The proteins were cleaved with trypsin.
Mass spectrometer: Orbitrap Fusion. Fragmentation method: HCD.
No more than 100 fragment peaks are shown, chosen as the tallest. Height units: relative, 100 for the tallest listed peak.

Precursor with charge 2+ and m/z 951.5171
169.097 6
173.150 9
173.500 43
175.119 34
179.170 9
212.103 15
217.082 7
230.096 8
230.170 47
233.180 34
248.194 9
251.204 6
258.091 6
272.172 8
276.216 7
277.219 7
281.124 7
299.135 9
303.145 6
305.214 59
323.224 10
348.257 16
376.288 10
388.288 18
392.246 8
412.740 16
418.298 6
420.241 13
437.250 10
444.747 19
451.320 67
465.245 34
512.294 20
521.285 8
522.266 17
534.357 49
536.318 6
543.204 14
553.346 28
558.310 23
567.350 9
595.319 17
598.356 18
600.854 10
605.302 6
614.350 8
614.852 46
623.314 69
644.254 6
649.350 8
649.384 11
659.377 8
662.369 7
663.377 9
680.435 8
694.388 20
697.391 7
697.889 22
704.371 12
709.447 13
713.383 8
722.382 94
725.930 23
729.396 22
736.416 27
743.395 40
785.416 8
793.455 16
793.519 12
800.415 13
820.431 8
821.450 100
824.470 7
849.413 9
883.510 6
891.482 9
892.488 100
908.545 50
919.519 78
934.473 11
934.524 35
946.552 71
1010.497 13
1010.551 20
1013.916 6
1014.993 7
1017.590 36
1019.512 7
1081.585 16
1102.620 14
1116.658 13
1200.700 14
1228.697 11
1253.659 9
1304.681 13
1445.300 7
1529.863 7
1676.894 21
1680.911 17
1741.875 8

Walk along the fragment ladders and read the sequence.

The precursor sits at m/z 951.5171 with charge 2+, so the neutral mass is 1901.020 Da.

Reading the y ions from the C-terminus, with water plus a proton (19.018) as the start:
y1 451.320: +432.302 = K(+304.21)
y2 598.356: +147.036 = M(+15.99)
y3 713.383: +115.027 = D
y4 800.415: +87.032 = S
y6 1010.551: +210.136 = maybe L/I + P; order not shown
y7 1081.585: +71.034 = A
Subtract the last y ion from the whole peptide (MH+): 820.44 = residues not identified by this step

b ions in order from the N-terminus, measured from a proton (1.007):
b1 465.245: +464.238 = C(+57.02) with the terminal +304.21
b2 522.266: +57.021 = G
b3 623.314: +101.048 = T
b4 722.382: +99.068 = V
b5 821.450: +99.068 = V
b6 892.488: +71.038 = A
b8 1102.620: +210.132 = maybe L/I + P; order not shown
b10 1304.681: +202.061 = maybe A + M, or D + S; order not shown
What remains between the final b ion and the whole peptide (MH+, less water)? 579.34 = maybe K(+304.21) + M(+15.99); order not shown

That gives [TMTpro]-C[Carbamidomethyl]GTVVA{210.132}SDM[Oxidation]K[TMTpro]; these steps do not settle the rest.

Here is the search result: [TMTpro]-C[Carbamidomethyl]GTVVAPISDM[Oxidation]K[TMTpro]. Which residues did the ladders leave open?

PI weighs 210.137, for the gap of 210.132.
The peptide's calculated mass is 1901.025 Da.

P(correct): 0.99
Ions assigned: 821.450 = b5, 892.488 = b6, 722.382 = b4, 919.519 = prec-CH4SO^2, 946.552 = y6-CH4SO, 623.314 = b3, 451.320 = y1, 305.214 = intact tag, 534.357 = y2-CH4SO, 1017.590 = y7-CH4SO, 465.245 = b1, 736.416 = y4-CH4SO, 694.388 = a4, 1010.551 = y6, 598.356 = y2, 522.266 = b2, 595.319 = a3, 1081.585 = y7, 793.455 = a5, 1102.620 = b8, 800.415 = y4, 1116.658 = y8-CH4SO, 1304.681 = b10, 704.371 = b4-H2O, 649.384 = y3-CH4SO, 437.250 = a1, 713.383 = y3, 605.302 = b3-H2O